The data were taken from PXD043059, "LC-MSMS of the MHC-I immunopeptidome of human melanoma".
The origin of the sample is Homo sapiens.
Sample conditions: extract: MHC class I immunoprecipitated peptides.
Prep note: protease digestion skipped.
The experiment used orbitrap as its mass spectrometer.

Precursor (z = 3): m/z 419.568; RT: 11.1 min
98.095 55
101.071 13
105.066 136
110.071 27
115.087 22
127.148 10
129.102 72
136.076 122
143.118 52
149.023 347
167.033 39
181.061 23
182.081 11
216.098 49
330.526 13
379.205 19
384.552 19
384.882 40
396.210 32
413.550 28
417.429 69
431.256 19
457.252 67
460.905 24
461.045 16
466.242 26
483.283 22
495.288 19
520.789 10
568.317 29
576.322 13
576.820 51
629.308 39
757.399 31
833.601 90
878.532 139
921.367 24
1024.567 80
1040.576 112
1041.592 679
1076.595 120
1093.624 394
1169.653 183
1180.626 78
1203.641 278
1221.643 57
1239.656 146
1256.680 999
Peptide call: SQKRKYRQY - confident
Molecular formula: C55H89N19O15 | Intensity explained: 48% | Bond coverage: 7 of 8 | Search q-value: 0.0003 | Organism: Homo sapiens | Measured neutral mass: 1255.682 Da | Order taken from the database: R7-Q8
Peaks accounted for: 101.071 -> Imm-Q, 136.076 -> Imm-Y, 182.081 -> y1, 216.098 -> b2, 379.205 -> y5^2, 457.252 -> y6^2, 466.242 -> y3, 576.322 -> int KYRQ, 576.820 -> y8-NH3^2, 629.308 -> y4, 757.399 -> y5, 1024.567 -> y7-NH3, 1041.592 -> y7, 1169.653 -> y8, 1256.680 -> parent